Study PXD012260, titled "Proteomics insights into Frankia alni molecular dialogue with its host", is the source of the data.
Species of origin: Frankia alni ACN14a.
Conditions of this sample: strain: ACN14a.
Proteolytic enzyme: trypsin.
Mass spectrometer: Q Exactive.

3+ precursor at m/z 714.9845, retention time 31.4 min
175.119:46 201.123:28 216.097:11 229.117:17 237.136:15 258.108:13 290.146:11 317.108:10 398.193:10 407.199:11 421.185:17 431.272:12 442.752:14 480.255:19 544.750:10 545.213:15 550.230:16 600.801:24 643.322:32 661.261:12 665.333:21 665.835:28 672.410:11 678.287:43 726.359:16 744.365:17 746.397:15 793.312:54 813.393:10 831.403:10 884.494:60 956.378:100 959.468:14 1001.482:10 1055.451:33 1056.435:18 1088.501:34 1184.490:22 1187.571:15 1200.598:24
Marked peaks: 175.119 y1 +R; 290.146 y2 +D; 421.185 y3 +M; 550.230 y4 +E; 678.287 y5 +Q; 793.312 y6 +D; 956.378 y7 +Y; 1055.451 y8 +V; 1184.490 y9 +E; 237.136 b2 +VH; 480.255 b5 +GSV; 643.322 b6 +Y; 744.365 b7 +T; 831.403 b8 +S; 959.468 b9 +Q; 1088.501 b10 +E; 544.750 b10++; 1187.571 b11 +V; 661.261 y5-NH3; 726.359 b7-H2O; 813.393 b8-H2O; 407.199 b8-H2O++; 201.123 internal EV-CO; 216.097 internal SQ; 229.117 internal EV; 258.108 internal QE
Top hit: VHGSVYTSQEVYDQEMDR - secure
Elemental formula: C90H135N25O34S
Monoisotopic mass: 2141.9324 Da
Intensity explained: 70%
Organism: Frankia alni